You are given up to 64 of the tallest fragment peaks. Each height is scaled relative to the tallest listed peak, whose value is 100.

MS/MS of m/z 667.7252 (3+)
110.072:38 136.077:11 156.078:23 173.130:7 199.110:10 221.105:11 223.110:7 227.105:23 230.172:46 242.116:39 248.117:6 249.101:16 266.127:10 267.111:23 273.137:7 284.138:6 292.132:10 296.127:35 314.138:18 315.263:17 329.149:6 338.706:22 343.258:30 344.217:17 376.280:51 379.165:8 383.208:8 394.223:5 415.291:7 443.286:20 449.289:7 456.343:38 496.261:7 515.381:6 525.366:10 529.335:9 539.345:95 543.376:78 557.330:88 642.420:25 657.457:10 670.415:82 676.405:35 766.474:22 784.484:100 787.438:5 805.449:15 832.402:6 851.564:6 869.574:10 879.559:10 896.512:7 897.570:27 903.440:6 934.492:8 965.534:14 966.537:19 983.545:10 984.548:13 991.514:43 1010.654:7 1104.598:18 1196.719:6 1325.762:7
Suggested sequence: [+229.1629]-ILSP[+15.9949]QILGEEHYK[+229.1629]
Match probability: 35%
Other possibilities: [+229.1629]-ILSP[+15.9949]QIIGEEHYK[+229.1629] 35%
These differ only by I and L, which have the same mass.
Neutral mass: 2000.154 Da
Interpreted peaks for the leading candidate:
mz,ion
110.072,imm(H)
136.077,imm(Y)
230.172,whole tag
242.116,int. P[+15.9949]Q
249.101,int. EH-H2O
267.111,int. EH
315.263,a1
329.149,int. SP[+15.9949]Q
338.706,y3 2+
343.258,b1
376.280,y1
394.223,y4-H2O 2+
456.343,b2
496.261,y6 2+
515.381,a3
525.366,b3-H2O
539.345,y2
543.376,b3
676.405,y3
766.474,b5-H2O
784.484,b5
787.438,y4-H2O
805.449,y4
869.574,a6
879.559,b6-H2O
897.570,b6
934.492,y5
991.514,y6
1010.654,b7
1104.598,y7
1196.719,b9
1325.762,b10

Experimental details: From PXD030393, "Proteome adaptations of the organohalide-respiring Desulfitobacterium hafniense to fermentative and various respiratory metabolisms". Species: Desulfitobacterium hafniense DCB-2. The sample: strain: DCB-2; material: cells; extract: OFF-Gel peptide fraction; fraction: 05. Proteins were digested with trypsin. The fragmentation method was HCD, and the measurements were made on Orbitrap Fusion Lumos.